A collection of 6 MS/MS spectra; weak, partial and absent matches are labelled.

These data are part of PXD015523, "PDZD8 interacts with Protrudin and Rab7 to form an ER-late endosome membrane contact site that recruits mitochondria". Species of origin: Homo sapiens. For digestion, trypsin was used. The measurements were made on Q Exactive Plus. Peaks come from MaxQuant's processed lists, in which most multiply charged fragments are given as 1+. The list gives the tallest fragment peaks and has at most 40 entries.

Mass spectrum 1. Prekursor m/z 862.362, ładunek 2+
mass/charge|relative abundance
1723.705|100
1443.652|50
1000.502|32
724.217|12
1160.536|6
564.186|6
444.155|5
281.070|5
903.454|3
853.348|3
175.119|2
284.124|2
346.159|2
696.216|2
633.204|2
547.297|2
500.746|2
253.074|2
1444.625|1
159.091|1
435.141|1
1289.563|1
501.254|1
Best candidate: C(pyrocam)HPGEC(cam)PPC(cam)VQMLR
Confidence: 0.75
Other possibilities: something else [0.25]
Observed mass: 1722.709 Da
What each peak is:
m/z 175.119: y1
m/z 253.074: a2
m/z 281.070: b2
m/z 284.124: internal PGE
m/z 435.141: b4
m/z 444.155: internal PGEC(cam)
m/z 547.297: y4
m/z 564.186: b5
m/z 724.217: b6
m/z 853.348: p-H2O(2+)
m/z 903.454: y7
m/z 1000.502: y8
m/z 1160.536: y9
m/z 1443.652: y12
m/z 1723.705: p

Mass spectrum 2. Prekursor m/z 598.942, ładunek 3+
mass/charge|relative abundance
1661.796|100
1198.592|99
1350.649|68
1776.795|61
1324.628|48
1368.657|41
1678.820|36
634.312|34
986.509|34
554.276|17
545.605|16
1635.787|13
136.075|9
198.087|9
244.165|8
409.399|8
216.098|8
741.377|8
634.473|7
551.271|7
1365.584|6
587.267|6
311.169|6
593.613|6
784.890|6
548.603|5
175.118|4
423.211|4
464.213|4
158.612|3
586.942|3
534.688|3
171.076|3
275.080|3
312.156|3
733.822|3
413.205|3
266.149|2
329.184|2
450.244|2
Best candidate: QSLTS(ph)PDSQSARPANR
Confidence: 0.99
Other possibilities: -
Matched intensity: 39% | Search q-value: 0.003 | Observed mass: 1793.804 Da
What each peak is:
m/z 175.118: y1
m/z 198.087: b2-H2O
m/z 216.098: b2
m/z 311.169: b3-H2O
m/z 312.156: b3-NH3
m/z 329.184: b3
m/z 413.205: b4-NH3
m/z 450.244: y8(2+)
m/z 551.271: y10(2+)
m/z 634.312: y12-H3PO4(2+)
m/z 733.822: y13(2+)
m/z 741.377: y14-H3PO4(2+)
m/z 784.890: y15-H3PO4(2+)
m/z 986.509: y9
m/z 1198.592: y11
m/z 1365.584: y12
m/z 1368.657: y13-H3PO4

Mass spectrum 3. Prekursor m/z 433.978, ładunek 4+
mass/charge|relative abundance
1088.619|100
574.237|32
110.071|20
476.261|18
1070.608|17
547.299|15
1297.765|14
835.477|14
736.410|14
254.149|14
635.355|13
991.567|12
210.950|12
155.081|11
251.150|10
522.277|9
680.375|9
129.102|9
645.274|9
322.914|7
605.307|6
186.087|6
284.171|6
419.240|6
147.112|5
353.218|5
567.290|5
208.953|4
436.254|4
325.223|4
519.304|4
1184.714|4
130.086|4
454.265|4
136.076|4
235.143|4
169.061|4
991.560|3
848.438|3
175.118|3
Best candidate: HLS(ph)VGAPGVVTITHHK
Confidence: 0.98
Other possibilities: -
Matched intensity: 78% | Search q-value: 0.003 | Observed mass: 1731.883 Da
What each peak is:
m/z 110.071: imm. H
m/z 129.102: y1-H2O
m/z 130.086: y1-NH3
m/z 147.112: y1
m/z 155.081: internal PG
m/z 251.150: b2
m/z 254.149: internal PGV
m/z 284.171: y2
m/z 353.218: internal PGVV
m/z 419.240: b4-H3PO4
m/z 454.265: internal PGVVT
m/z 476.261: b5-H3PO4
m/z 522.277: y4
m/z 547.299: b6-H3PO4
m/z 574.237: b5
m/z 635.355: y5
m/z 645.274: b6
m/z 736.410: y6
m/z 835.477: y7
m/z 991.567: y9
m/z 1070.608: y10-H2O
m/z 1088.619: y10

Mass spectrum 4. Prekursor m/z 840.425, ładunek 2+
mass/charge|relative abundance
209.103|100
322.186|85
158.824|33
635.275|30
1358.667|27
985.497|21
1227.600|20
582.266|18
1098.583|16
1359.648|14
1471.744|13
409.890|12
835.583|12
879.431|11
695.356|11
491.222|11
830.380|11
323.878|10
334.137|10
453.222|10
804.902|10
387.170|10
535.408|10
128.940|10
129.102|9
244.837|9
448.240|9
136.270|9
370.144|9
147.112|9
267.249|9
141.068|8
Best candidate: AHLMEIQVN(-nh3)GGTVAEK
Confidence: 0.30
Other possibilities: AHLMEIQ(-nh3)VNGGTVAEK [0.10]; something else [0.60]
Localization is not certain.
Observed mass: 1678.835 Da
What each peak is under the best match:
m/z 129.102: y1-H2O
m/z 147.112: y1
m/z 209.103: b2
m/z 322.186: b3
m/z 453.222: b4
m/z 582.266: b5
m/z 695.356: b6
m/z 804.902: y15(2+)
m/z 985.497: y10
m/z 1098.583: y11
m/z 1227.600: y12
m/z 1358.667: y13
m/z 1471.744: y14

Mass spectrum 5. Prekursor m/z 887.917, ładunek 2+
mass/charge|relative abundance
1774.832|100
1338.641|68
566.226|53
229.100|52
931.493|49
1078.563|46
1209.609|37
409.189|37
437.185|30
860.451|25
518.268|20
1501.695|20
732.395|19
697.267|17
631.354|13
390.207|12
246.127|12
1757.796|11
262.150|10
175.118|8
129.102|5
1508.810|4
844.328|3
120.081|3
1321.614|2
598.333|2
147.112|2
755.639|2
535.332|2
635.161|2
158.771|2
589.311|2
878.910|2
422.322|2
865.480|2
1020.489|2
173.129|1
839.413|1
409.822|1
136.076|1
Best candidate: no confident match
Observed mass: 1773.819 Da

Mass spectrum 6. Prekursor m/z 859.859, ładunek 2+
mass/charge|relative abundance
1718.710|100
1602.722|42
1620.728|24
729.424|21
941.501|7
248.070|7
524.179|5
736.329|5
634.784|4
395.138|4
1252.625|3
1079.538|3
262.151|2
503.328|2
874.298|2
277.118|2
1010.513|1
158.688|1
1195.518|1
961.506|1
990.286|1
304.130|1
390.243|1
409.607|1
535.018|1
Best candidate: SC(cam)FESS(ph)PDPELKSR
Confidence: 0.85
Other possibilities: SC(cam)FES(ph)SPDPELKSR [0.15]
Localization is not certain.
Matched intensity: 65% | Observed mass: 1717.703 Da
What each peak is under the best match:
m/z 248.070: b2
m/z 262.151: y2
m/z 390.243: y3
m/z 395.138: b3
m/z 503.328: y4
m/z 524.179: b4
m/z 729.424: y6
m/z 736.329: y12(2+)
m/z 941.501: y8
m/z 990.286: b8
m/z 1010.513: y9-H3PO4
m/z 1195.518: y10
m/z 1718.710: p